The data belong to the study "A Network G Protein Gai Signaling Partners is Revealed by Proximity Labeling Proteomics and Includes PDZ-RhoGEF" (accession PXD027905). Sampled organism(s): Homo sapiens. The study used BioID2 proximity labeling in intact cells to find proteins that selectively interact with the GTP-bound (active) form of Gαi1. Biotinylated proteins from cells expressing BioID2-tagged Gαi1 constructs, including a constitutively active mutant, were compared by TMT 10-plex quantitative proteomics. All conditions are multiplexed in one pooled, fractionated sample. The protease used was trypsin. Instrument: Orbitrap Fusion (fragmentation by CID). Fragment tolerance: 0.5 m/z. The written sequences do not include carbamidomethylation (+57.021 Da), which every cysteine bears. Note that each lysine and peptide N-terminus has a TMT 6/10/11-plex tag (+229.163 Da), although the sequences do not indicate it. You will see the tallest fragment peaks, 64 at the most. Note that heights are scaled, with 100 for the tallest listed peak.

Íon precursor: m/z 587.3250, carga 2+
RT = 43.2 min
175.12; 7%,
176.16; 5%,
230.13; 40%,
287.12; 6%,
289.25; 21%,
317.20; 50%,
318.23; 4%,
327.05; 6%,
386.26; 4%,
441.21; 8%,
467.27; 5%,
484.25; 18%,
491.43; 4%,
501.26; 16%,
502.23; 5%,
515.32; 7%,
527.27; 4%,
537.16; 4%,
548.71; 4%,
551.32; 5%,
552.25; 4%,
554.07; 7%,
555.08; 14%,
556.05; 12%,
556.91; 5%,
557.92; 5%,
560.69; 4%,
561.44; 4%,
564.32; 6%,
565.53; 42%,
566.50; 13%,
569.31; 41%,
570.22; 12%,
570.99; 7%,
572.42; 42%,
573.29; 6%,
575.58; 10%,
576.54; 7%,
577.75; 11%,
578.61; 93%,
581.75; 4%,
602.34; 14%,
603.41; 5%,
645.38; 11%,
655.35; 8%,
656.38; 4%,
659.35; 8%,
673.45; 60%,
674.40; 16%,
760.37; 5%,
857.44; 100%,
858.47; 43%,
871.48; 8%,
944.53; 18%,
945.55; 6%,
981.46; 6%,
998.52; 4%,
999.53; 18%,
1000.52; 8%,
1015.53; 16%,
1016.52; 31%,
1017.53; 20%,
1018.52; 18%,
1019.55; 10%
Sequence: SPTSAPTQR
Confidence in the match: 0.99
Modified residues: only the fixed ones
Formula: C46[13C]4H85N14[15N]O17
Calculated monoisotopic mass: 1172.6352 Da
Error: +0.2 ppm
Bond coverage: 7 of 8
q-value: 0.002
Organism: Homo sapiens
Observed mass: 1172.635 Da
Order not shown by the fragments: P6-T7
Ions assigned: 175.12 is y1; 289.25 is a1; 317.20 is b1; 484.25 is y4-17; 501.26 is y4; 502.23 is y4 isotope; 515.32 is b3; 572.42 is y5; 573.29 is y5 isotope; 578.61 is precursor-18^2+; 602.34 is b4; 603.41 is b4 isotope; 645.38 is a5; 655.35 is b5-18; 656.38 is b5-18 isotope; 659.35 is y6; 673.45 is b5; 674.40 is b5 isotope; 760.37 is y7; 857.44 is y8; 858.47 is y8 isotope; 871.48 is b7; 981.46 is b8-18; 999.53 is b8; 1000.52 is b8 isotope